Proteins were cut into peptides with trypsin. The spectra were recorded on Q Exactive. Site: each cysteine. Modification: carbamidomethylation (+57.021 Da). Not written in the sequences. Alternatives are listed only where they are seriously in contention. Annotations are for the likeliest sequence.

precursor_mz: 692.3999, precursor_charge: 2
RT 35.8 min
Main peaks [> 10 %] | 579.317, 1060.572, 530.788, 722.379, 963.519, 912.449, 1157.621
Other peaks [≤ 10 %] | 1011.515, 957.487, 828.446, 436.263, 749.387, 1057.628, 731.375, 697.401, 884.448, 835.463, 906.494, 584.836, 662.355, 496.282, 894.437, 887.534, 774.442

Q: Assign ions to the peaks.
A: 496.28 (y4); 722.38 (y6); 835.46 (y7); 906.49 (y8); 963.52 (y9); 1060.57 (y10); 530.79 (y10^2+); 1157.62 (y11); 579.32 (y11^2+)

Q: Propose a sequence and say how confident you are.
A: LLPPGALPESYVK
Posterior probability: 0.99

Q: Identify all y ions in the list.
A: y4, y6, y7, y8, y9, y10 and y11.

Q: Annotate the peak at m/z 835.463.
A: It is y7 at m/z 835.463: the last 7 residues (LPESYVK), charge 1+.

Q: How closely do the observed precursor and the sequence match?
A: The m/z should be 692.3978 in theory, so the error is +3.1 ppm.

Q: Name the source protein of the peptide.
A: Uncharacterized protein T8L23.23 (T8L23.23, Q9FVS7), residues 362 to 374 (shared; other genes: 1).